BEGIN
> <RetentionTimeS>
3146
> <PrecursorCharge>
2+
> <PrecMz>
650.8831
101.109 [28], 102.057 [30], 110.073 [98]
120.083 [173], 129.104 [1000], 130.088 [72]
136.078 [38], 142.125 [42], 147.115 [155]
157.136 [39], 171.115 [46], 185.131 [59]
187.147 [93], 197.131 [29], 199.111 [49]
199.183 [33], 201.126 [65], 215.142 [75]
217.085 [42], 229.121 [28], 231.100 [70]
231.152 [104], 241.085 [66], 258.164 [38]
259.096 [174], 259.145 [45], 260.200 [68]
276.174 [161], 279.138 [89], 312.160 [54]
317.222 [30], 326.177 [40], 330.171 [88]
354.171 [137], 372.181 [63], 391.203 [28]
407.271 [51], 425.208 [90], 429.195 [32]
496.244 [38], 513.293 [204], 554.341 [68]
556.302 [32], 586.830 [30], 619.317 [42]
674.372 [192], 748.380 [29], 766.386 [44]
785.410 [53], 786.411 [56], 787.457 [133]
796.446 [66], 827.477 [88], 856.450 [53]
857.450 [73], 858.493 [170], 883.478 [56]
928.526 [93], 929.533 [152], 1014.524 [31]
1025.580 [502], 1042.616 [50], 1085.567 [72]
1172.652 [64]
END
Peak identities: 147.115 = y1 +K, 260.200 = y2 +L, 407.271 = y3 +F, 554.341 = y4 +F, 827.477 = y7 +SSV, 928.526 = y8 +T, 1025.580 = y9 +P, 513.293 = y9++, 1172.652 = y10 +F, 586.830 = y10++, 276.174 = b2 +KF, 129.104 = y1-H2O, 130.088 = y1-NH3, 258.164 = b2-H2O, 259.145 = b2-NH3, 101.109 = a1, 619.317 = internal PTSSVF, 120.083 = imm. F
Putative peptide: KFPTSSVFFLK, high
Mods: none | Formula: C65H97N13O15 | Mass error: +22.2 ppm | Backbone bonds with an ion: 8 of 10 | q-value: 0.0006 | Source protein: Peptide ABC transporter substrate-binding protein (RAK27_15785, A0AAW9K989) | Protein positions: 300-310 | Observed mass: 1299.752 Da
Likely also present: EELAAIGNWAVK, charge 2, m/z 650.86; its peaks: 259.096 = b2, 317.222 = y3, 372.181 = b3, 674.372 = y6, 787.457 = y7, 858.493 = y8, 929.533 = y9, 1042.616 = y10

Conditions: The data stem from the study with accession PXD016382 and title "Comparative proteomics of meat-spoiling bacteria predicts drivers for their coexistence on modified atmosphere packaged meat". Conditions of this sample: material: bacterial cells; medium: meat simulation medium; time: exponential growth phase. Digestion protease: trypsin. Acquired on Q Exactive HF-X with HCD.